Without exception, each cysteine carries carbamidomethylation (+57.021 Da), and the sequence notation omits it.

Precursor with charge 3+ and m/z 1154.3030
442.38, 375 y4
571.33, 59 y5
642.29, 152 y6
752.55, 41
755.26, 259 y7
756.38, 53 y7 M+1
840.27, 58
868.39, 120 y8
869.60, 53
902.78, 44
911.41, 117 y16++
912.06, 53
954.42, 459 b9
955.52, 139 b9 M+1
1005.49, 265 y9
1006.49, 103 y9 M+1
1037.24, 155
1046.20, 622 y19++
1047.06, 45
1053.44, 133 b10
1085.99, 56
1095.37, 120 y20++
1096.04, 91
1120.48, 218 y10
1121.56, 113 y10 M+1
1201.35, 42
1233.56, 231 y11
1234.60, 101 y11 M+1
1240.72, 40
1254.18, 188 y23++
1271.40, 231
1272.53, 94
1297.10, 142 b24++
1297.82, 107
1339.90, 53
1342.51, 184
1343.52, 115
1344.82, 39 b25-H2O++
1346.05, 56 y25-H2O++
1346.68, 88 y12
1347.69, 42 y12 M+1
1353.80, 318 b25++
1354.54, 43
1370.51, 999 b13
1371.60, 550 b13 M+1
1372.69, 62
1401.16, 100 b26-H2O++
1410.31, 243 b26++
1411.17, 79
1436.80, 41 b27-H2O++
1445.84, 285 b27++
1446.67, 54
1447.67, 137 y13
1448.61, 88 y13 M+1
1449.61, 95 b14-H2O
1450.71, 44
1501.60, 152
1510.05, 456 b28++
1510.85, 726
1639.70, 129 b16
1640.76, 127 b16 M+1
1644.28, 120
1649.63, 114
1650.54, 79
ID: RLVQVGVSDVFAVPGDFNLTLLDHLIAEPGLR
Confidence in the match: 99%
Mass error: -0.2 ppm; Intensity explained: 73%; Bond coverage: 15 of 31; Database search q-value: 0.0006; Measured neutral mass: 3459.887 Da; Order not shown by the fragments: R1-D9, F11-A12, P14-D16, F17-L19, P29-R32

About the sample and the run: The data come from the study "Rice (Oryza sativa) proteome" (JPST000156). Sample: Oryza sativa. Recorded for this sample: material: undifferentiated cultured cells; extract: tryptic digest. Digestion protease: trypsin. The peptides were measured on LTQ Orbitrap. The fragment scans are low resolution (about ±0.5 m/z).